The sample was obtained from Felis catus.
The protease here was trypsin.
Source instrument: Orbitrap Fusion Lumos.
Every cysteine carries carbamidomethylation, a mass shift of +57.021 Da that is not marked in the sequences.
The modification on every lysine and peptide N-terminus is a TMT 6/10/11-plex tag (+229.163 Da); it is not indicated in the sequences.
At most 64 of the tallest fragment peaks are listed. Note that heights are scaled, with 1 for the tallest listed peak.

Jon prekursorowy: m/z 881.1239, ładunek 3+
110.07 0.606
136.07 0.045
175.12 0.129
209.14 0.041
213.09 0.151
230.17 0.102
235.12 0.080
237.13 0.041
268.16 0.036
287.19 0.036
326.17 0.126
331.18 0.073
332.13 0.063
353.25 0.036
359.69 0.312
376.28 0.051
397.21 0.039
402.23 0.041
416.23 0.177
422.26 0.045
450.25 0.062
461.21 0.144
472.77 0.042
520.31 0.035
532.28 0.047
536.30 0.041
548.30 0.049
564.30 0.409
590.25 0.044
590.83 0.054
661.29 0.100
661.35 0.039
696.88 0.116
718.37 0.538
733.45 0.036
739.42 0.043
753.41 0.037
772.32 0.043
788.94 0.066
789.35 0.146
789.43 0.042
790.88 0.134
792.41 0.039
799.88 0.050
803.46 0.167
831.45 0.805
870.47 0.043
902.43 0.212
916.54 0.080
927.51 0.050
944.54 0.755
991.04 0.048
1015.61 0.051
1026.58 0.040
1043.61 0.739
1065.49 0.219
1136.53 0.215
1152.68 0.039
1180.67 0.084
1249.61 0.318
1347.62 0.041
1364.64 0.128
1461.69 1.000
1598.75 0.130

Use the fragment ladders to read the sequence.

Precursor m/z 881.1239 at 3+ works out to 2640.350 Da neutral mass.

The y ions, taken from the C-terminus, build up from water plus a proton (19.018):
y1 175.12: +156.10 = R
y? 461.21: +286.09 = a gap (residues unknown)
y? 590.25: +129.04 = E
y? 661.29: +71.04 = A
y? 789.35: +128.06 = Q
y? 902.43: +113.08 = L/I
y? 1065.49: +163.06 = Y
y? 1136.53: +71.04 = A
y? 1249.61: +113.08 = L/I
y? 1364.64: +115.03 = D
y? 1461.69: +97.05 = P
y? 1598.75: +137.06 = H
What remains between the final y ion and the whole peptide (MH+)? 1042.61 = a gap (residues unknown)

For the b series, read from the N-terminus and start from a proton (1.007):
b1 287.19: +286.18 = G with the terminal +229.16
b2 450.25: +163.06 = Y
b3 564.30: +114.05 = N
b4 661.35: +97.05 = P
b5 718.37: +57.02 = G
b6 831.45: +113.08 = L/I
b7 944.54: +113.09 = L/I
b8 1043.61: +99.07 = V
b9 1180.67: +137.06 = H

Putting the steps together: GYNPGLLVHPDLAYLQAE<gap 286.09>R. This is not a full sequence. Read L as L or I.

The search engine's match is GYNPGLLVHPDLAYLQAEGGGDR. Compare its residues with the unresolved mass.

GGGD weighs 286.091, for the gap of 286.09.
Peptide mass: 2640.350 Da (calculated).

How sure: 0.99
Ion assignments: imm H (110.07), imm Y (136.07), y1 (175.12), internal VH-CO (209.14), internal PD (213.09), cleaved tag (230.17), internal HP (235.12), internal VH (237.13), internal PGL (268.16), b1 (287.19), internal PDL (326.17), internal PDLA (397.21), a2 (422.26), b2 (450.25), y5 (461.21), a3 (536.30), b3 (564.30), y6 (590.25), b9++ (590.83), y7 (661.29), b4 (661.35), b11++ (696.88), b5 (718.37), b12++ (753.41), y8-NH3 (772.32), b13++ (788.94), y8 (789.35), y15-H2O++ (790.88), y15++ (799.88), a6 (803.46), b6 (831.45), b14++ (870.47), y9 (902.43), a7 (916.54), b7-NH3 (927.51), b7 (944.54), b16++ (991.04), a8 (1015.61), b8 (1043.61), y10 (1065.49), y11 (1136.53), b9 (1180.67), y12 (1249.61), y13-NH3 (1347.62), y13 (1364.64), y14 (1461.69), y15 (1598.75)